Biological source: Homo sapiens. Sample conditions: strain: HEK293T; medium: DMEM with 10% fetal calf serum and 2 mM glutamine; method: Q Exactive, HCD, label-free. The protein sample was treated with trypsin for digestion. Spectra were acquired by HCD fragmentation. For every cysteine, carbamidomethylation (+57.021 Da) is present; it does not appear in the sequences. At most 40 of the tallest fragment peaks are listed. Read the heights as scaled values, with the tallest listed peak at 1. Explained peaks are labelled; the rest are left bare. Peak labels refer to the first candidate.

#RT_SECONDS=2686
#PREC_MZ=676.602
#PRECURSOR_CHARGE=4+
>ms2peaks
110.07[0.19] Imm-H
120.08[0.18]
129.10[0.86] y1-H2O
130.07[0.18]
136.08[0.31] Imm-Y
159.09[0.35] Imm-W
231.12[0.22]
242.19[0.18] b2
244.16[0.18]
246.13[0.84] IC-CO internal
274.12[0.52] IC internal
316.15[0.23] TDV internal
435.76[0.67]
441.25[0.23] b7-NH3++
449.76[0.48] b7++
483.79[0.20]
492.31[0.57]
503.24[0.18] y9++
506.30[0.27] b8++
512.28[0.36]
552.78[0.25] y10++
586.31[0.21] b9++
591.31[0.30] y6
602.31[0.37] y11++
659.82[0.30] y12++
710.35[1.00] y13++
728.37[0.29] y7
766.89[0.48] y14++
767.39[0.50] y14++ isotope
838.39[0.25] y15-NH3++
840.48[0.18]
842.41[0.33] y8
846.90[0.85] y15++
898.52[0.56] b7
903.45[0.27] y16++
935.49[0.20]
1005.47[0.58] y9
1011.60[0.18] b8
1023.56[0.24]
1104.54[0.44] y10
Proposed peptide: LKKEWNVICITDVVYNHTAANSK 99%
Theoretical neutral mass: 2702.3850 Da
Explained intensity: 79%
Backbone bonds with an ion: 12 of 22
Source protein: Glycogen debranching enzyme (AGL, P35573)
Observed mass: 2702.379 Da